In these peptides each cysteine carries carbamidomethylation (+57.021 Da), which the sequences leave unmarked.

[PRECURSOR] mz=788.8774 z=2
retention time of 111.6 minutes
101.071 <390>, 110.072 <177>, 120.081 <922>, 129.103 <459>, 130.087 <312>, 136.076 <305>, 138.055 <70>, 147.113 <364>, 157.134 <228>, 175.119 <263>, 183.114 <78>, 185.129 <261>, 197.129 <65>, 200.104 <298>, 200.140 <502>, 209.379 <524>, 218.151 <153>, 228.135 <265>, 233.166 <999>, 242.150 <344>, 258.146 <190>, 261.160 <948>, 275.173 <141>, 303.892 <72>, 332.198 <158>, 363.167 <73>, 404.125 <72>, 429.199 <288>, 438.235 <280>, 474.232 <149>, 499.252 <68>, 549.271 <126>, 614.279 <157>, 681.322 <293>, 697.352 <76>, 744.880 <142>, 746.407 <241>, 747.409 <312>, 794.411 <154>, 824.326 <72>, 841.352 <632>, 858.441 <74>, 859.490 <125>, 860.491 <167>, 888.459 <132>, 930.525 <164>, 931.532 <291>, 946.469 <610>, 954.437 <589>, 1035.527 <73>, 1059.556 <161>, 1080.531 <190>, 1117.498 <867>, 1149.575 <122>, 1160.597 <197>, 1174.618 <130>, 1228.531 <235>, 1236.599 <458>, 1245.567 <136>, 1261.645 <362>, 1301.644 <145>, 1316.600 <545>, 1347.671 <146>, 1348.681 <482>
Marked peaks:
147.11 y1
275.17 y2
438.24 y3
681.32 y5
841.35 y6
954.44 y7
1117.50 y8
1245.57 y9
1316.60 y10
261.16 b2
332.20 b3
129.10 y1-H2O
130.09 y1-NH3
258.15 y2-NH3
549.27 y4-H2O
824.33 y6-NH3
1228.53 y9-NH3
614.28 y9-H2O^2+
233.17 a2
157.13 int(LA-CO)
185.13 int(LA)
200.10 int(AQ)
363.17 int(AQY)
404.13 int(CNE)
101.07 immonium Q
120.08 immonium F
136.08 immonium Y
Ranked matches:
#1 FLAQYLCNEYQK - very high, 99%
Mods: only the fixed ones
Molecular formula: C72H105N17O21S
Share of listed intensity explained: 56%
Source protein: Carboxypeptidase E (CPE, P16870)
Protein positions: 126-137
Order not shown by the fragments: F1-L2, N8-E9

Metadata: Sample organism: Homo sapiens. The sample: material: stimulated saliva; extract: LysC and trypsin digest; method: nano-LC C18 reversed phase, Q Exactive HF, top12 DDA HCD. Fragmented using HCD.